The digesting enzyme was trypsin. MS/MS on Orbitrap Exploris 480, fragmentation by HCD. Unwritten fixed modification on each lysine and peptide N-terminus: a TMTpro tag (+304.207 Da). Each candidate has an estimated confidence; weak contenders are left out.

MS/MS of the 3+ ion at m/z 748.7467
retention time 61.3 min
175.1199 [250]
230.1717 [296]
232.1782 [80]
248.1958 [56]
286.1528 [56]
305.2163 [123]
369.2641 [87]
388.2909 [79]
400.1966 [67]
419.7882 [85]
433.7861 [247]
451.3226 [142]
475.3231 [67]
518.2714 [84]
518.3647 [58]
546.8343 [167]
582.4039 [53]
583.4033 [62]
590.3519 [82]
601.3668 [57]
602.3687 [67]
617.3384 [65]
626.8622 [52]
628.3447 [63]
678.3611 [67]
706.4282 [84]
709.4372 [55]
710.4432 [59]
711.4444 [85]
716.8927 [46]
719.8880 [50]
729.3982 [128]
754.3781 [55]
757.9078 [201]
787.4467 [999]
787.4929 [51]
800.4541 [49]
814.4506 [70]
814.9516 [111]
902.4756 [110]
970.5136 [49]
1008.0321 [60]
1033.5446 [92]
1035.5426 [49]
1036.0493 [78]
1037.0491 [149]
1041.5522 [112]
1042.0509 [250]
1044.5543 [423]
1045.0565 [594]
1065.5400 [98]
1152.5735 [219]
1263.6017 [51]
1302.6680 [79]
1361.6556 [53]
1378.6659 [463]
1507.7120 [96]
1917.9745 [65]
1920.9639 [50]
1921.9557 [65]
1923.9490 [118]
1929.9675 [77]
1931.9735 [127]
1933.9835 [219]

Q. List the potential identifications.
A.
1. KEPESYDGIVTNQR - 0.99

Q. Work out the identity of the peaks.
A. y(1) 175.1199; y(2)-NH3 286.1528; cleaved tag 305.2163; b(1)^2 369.2641; y(3)-NH3 400.1966; b(2)^2 433.7861; y(4) 518.2714; b(4)^2 546.8343; b(5)^2 590.3519; y(5) 617.3384; b(7)^2 729.3982; b(8)^2 757.9078; y(7) 787.4467; b(9)^2 814.4506; b(9)^2 13C 814.9516; y(8) 902.4756; y(9) 1065.5400; y(10) 1152.5735; y(11)-H2O 1263.6017; y(12) 1378.6659; y(13) 1507.7120

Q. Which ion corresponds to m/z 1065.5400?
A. Assignment for m/z 1065.5400: y(9), i.e. the last 9 residues (YDGIVTNQR), charge 1+.